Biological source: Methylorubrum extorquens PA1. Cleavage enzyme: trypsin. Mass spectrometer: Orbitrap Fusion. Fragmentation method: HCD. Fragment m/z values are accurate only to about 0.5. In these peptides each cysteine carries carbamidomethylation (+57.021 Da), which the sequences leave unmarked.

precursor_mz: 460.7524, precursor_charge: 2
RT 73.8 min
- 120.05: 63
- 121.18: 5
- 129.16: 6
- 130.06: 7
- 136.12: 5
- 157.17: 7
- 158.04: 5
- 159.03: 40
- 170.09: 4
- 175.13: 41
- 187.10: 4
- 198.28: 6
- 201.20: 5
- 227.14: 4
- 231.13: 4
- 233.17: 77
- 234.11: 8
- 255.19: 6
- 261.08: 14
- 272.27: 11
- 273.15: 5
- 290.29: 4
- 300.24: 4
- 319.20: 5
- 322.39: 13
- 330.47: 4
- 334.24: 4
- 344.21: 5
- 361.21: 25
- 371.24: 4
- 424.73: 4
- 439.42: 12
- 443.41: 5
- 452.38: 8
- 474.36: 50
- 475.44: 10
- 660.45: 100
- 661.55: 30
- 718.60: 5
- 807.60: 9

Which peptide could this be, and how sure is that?
LFWLADR
Probability correct: 99%

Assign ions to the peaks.
y5 (660.45) | a2 (233.17) | immonium F (120.05) | y4 (474.36) | y1 (175.13) | immonium W (159.03) | y5 M+1 (661.55) | y3 (361.21) | b2 (261.08) | y2-18 (272.27) | y4 M+1 (475.44) | y6 (807.60) | y1-18 (157.17) | y3-17 (344.21) | y2 (290.29)

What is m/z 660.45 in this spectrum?
The ion at m/z 660.45 is y5, corresponding to the last 5 residues (WLADR), charge 1+.

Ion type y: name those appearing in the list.
y1, y2, y3, y4, y5 and y6.

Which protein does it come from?
Bifunctional uridylyltransferase/uridylyl-removing enzyme (glnD, A0AAX3WG94), residues 398 to 404.